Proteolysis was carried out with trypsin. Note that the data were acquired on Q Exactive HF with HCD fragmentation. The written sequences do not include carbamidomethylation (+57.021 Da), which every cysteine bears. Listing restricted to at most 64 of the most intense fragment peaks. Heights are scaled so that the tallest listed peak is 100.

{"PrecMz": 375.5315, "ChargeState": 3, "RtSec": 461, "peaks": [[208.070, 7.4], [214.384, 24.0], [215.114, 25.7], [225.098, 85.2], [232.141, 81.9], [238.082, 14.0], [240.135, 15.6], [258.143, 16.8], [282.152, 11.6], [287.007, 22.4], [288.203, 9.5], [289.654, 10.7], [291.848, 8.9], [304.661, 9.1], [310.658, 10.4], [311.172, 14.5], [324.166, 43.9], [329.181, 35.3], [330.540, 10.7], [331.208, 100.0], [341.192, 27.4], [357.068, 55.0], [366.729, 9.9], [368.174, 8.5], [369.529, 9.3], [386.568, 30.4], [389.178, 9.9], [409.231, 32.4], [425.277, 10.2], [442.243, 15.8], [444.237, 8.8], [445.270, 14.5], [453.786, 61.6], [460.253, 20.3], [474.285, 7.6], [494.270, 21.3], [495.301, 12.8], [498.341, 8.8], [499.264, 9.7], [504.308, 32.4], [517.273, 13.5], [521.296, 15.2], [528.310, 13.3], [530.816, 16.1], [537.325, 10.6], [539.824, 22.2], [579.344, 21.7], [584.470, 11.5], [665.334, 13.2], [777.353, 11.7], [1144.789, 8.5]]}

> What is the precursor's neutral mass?
By the relation M = (m/z − 1.00728) × 3, M is 1123.573 Da.

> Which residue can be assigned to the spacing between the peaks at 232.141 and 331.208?
Gap 99.067: valine (V), residue mass 99.068.

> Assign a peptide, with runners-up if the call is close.
1) SHVK(ac)NGEVGR | high, 99%

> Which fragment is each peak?
215.11	y_2-NH3
225.10	b_2
232.14	y_2
304.66	b_5^2
324.17	b_3
331.21	y_3
369.53	p-H2O^3
389.18	b_7-NH3^2
442.24	y_4-H2O
460.25	y_4
494.27	b_4
499.26	y_5-H2O
517.27	y_5
665.33	b_6
777.35	b_7-NH3

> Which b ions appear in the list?
b2, b3, b4, b5 and b6.

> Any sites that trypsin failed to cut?
Zero.